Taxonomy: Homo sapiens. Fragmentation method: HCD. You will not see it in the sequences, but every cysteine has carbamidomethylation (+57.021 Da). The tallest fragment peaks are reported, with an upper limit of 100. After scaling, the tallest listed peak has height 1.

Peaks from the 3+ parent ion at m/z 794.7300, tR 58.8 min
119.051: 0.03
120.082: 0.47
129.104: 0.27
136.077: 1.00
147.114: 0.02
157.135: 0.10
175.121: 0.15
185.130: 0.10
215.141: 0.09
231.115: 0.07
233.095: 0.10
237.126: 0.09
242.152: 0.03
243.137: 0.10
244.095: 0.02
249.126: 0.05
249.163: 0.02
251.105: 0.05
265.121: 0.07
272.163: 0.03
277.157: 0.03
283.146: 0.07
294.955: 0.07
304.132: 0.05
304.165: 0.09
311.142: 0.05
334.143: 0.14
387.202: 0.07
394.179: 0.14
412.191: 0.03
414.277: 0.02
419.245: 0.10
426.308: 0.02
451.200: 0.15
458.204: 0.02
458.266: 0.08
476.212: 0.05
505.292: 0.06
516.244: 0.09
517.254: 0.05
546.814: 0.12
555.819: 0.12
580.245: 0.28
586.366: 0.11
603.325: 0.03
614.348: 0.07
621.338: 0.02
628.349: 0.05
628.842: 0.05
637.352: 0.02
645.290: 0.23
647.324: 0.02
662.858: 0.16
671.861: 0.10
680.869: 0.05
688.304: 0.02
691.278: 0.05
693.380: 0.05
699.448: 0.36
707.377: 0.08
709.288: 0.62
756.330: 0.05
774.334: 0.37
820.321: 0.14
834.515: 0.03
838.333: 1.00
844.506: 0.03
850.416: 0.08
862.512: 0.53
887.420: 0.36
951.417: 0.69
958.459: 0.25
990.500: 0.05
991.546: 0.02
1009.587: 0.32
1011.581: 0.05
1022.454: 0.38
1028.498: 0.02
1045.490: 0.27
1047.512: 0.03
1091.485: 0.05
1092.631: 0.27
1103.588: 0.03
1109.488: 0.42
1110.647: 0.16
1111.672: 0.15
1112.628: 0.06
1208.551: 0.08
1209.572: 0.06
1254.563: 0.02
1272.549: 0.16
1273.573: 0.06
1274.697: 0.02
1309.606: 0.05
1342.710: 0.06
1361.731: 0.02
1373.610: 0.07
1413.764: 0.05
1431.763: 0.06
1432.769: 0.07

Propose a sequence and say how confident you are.
KLATTALYFTYSALEEEM[Oxidation]ER
Certainty: 99%

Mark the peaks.
120.082 [imm(F)] | 136.077 [imm(Y)] | 157.135 [internal LA-CO] | 175.121 [y1] | 185.130 [internal LA] | 215.141 [internal LE-CO] | 231.115 [internal FT-H2O] | 233.095 [internal YS-H2O] | 237.126 [internal TY-CO] | 243.137 [internal LE] | 249.126 [internal FT] | 249.163 [b5-H2O^2+] | 251.105 [internal YS] | 265.121 [internal TY] | 272.163 [internal SAL] | 277.157 [internal LY] | 283.146 [internal YF-CO] | 304.165 [y2] | 311.142 [internal YF] | 387.202 [y3-CH4SO] | 394.179 [internal YFT-H2O] | 412.191 [internal YFT] | 414.277 [b4] | 451.200 [y3] | 476.212 [y7^2+] | 505.292 [b9^2+] | 516.244 [y4-CH4SO] | 546.814 [b10-H2O^2+] | 555.819 [b10^2+] | 580.245 [y4] | 586.366 [b6] | 628.349 [b11-H2O^2+] | 628.842 [b11-NH3^2+] | 637.352 [b11^2+] | 645.290 [y5-CH4SO] | 671.861 [b12-H2O^2+] | 680.869 [b12^2+] | 691.278 [y5-H2O] | 699.448 [b7] | 707.377 [b13-H2O^2+] | 709.288 [y5] | 774.334 [y6-CH4SO] | 820.321 [y6-H2O] | 834.515 [a8] | 838.333 [y6] | 844.506 [b8-H2O] | 862.512 [b8] | 887.420 [y7-CH4SO] | 951.417 [y7] | 958.459 [y8-CH4SO] | 1009.587 [b9] | 1022.454 [y8] | 1045.490 [y9-CH4SO] | 1091.485 [y9-H2O] | 1109.488 [y9] | 1208.551 [y10-CH4SO] | 1272.549 [y10] | 1309.606 [y11-CH4SO] | 1342.710 [b12-H2O] | 1373.610 [y11] | 1413.764 [b13-H2O] | 1431.763 [b13] | 1432.769 [b13 isotope]